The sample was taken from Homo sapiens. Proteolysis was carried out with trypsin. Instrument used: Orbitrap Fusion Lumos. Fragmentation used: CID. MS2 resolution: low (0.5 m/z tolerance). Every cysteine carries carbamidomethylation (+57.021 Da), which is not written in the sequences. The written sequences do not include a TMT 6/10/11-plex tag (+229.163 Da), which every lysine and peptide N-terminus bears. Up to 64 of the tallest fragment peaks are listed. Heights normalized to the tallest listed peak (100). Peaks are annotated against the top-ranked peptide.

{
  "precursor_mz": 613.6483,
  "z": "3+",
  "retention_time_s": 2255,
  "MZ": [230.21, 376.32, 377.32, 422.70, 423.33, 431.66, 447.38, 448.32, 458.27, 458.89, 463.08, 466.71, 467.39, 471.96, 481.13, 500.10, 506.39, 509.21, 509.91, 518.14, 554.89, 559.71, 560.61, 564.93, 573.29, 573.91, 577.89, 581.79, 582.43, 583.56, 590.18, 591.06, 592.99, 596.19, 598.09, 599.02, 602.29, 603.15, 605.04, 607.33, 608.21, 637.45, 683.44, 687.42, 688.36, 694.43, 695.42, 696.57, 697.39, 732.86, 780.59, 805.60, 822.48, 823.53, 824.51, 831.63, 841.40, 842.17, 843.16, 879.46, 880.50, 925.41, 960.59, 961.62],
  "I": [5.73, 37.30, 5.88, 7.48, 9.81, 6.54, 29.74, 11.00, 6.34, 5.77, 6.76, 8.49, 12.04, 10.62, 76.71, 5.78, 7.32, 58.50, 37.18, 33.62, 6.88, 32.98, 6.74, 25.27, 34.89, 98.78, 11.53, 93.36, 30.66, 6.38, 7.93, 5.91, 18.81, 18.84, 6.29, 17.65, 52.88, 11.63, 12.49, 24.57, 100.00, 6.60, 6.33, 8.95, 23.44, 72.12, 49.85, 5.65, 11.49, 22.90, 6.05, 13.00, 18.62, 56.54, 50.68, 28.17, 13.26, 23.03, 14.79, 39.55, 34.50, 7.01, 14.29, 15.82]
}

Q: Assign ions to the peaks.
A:
y1: 376.32
y1 iso1: 377.32
y2: 447.38
y2 iso1: 448.32
b6-H2O 2+: 471.96
b6 2+: 481.13
b2: 506.39
b7 2+ or y7 2+: 509.21
y8 2+ or b8 2+: 573.29
y9-H2O 2+: 592.99
y9 2+: 602.29
y3: 607.33
b3: 637.45
y4 or b4: 694.43
y5: 822.48
b5: 823.53
y6: 879.46
b6: 960.59

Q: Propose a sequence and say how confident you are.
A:
- YLMGEHGQSCAK: 99%